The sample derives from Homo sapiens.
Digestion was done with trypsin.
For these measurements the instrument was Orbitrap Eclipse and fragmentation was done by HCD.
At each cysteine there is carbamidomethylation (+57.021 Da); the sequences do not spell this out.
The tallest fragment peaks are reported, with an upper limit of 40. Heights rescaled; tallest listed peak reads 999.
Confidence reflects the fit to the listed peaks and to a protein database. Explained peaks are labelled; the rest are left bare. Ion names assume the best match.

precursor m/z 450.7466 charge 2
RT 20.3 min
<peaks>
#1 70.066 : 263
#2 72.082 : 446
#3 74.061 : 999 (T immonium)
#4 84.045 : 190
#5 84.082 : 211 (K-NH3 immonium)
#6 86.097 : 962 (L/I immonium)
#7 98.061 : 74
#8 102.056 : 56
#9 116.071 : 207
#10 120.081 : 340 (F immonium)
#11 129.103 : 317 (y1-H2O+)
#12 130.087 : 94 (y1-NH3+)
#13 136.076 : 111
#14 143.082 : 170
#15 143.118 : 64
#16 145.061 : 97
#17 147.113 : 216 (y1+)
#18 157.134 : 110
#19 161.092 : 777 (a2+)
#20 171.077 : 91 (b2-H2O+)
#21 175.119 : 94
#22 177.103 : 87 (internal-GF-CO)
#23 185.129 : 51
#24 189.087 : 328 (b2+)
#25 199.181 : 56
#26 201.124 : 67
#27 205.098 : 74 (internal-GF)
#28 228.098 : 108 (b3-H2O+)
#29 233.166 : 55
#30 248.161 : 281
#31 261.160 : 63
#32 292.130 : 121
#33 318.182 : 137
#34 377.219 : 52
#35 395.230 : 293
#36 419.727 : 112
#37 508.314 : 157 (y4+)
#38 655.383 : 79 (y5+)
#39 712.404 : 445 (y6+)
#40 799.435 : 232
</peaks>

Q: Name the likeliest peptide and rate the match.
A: STGFFTIK [0.98]

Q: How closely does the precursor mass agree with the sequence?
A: The theoretical m/z is 450.7449, which gives an error of +3.7 ppm.

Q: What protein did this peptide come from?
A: Fanconi anemia group B protein (FANCB, Q8NB91), residues 61 to 68.

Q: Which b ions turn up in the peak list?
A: b2.

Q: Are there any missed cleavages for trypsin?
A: Missed sites: 0.